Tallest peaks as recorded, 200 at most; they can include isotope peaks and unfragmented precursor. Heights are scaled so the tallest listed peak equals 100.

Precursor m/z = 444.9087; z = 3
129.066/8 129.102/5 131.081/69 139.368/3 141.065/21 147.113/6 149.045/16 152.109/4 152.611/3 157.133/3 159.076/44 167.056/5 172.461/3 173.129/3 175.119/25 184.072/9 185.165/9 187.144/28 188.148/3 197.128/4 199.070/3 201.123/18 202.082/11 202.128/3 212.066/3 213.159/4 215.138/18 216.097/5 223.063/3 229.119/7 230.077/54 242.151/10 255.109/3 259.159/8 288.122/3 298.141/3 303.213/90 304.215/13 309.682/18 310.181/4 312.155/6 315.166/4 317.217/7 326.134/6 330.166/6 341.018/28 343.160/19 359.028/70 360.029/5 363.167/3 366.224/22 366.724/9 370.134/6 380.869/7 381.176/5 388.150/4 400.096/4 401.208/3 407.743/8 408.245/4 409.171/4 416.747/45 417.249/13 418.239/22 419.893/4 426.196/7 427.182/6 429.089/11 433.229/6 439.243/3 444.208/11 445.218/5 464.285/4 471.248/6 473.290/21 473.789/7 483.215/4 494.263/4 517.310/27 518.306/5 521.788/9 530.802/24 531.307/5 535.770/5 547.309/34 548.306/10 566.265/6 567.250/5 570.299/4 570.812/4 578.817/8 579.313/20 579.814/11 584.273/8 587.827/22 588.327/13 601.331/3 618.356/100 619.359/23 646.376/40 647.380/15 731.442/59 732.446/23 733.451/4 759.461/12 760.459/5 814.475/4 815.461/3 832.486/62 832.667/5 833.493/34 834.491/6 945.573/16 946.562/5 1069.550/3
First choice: GTNDLTLTVDKR
Conf.: firm
Elemental formula: C55H97N17O21
Calculated monoisotopic mass: 1331.7045 Da
Bonds covered: 10 of 11
Residues the ladder does not order: G1-T2
What each peak is:
175.119: y1
303.213: y2
152.109: y2++
418.239: y3
517.310: y4
259.159: y4++
618.356: y5
309.682: y5++
731.442: y6
366.224: y6++
832.486: y7
416.747: y7++
945.573: y8
473.290: y8++
530.802: y9++
587.827: y10++
159.076: b2
388.150: b4
601.331: y5-NH3
814.475: y7-H2O
815.461: y7-NH3
407.743: y7-H2O++
464.285: y8-H2O++
578.817: y10-H2O++
579.313: y10-NH3++
141.065: b2-H2O
255.109: b3-H2O
370.134: b4-H2O
483.215: b5-H2O
584.273: b6-H2O
131.081: a2
173.129: TV-CO internal
187.144: LT-CO internal
197.128: LT-H2O internal
201.123: TV internal
202.082: ND-CO internal
215.138: LT internal
216.097: TN internal
229.119: DL internal
230.077: ND internal
312.155: DLT-H2O internal
330.166: DLT internal
343.160: NDL internal
444.208: TNDL internal
188.148: LT-CO internal isotope
202.128: TV internal isotope
304.215: y2 isotope
310.181: y5++ isotope
366.724: y6++ isotope
408.245: y7-H2O++ isotope
417.249: y7++ isotope
473.789: y8++ isotope
531.307: y9++ isotope
579.814: y10-NH3++ isotope
588.327: y10++ isotope
619.359: y5 isotope
732.446: y6 isotope
733.451: y6 2nd isotope
833.493: y7 isotope
834.491: y7 2nd isotope

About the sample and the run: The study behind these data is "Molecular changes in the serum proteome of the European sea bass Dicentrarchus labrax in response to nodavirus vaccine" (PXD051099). The origin of the sample is Dicentrarchus labrax. Experimental condition: material: blood serum. Protease: trypsin. The mass spectrometer used for acquisition was Orbitrap Exploris 480.